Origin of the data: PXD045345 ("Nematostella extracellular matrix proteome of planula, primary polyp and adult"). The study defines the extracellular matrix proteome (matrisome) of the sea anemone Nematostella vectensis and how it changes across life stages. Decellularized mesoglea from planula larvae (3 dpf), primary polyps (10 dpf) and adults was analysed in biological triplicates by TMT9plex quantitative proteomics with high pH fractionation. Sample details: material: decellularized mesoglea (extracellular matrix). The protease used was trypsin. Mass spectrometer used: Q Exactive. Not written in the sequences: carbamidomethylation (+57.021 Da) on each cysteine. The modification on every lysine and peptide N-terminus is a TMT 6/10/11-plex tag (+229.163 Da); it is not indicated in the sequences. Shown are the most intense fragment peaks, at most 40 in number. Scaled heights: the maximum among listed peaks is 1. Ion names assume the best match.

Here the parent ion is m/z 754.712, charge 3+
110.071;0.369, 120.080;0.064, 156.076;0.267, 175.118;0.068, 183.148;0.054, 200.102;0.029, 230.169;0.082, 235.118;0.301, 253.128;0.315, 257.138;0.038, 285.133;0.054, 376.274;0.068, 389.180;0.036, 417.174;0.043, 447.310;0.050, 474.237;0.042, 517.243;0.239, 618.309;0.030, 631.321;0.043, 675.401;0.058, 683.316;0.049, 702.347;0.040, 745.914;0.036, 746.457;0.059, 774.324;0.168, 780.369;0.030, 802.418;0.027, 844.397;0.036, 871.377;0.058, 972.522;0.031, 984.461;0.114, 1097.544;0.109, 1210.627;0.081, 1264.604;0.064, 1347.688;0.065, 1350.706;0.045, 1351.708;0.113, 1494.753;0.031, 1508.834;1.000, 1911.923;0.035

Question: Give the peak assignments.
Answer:
- 110.071: Imm-H
- 120.080: Imm-F
- 156.076: y1+
- 230.169: cleaved tag
- 235.118: y2-H2O+
- 253.128: y2+
- 257.138: int HF-CO
- 285.133: int HF
- 417.174: int FPDG
- 517.243: b3+
- 774.324: b5+
- 871.377: b6+
- 984.461: b7+
- 1097.544: b8+
- 1210.627: b9+
- 1347.688: b10+
- 1494.753: b11+

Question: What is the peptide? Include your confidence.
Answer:
#1 DGDPCPLLIHFPDGFVPH (confidence 0.99)

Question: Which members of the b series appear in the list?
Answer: b3, b5, b6, b7, b8, b9, b10 and b11.

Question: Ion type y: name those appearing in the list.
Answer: y1 and y2.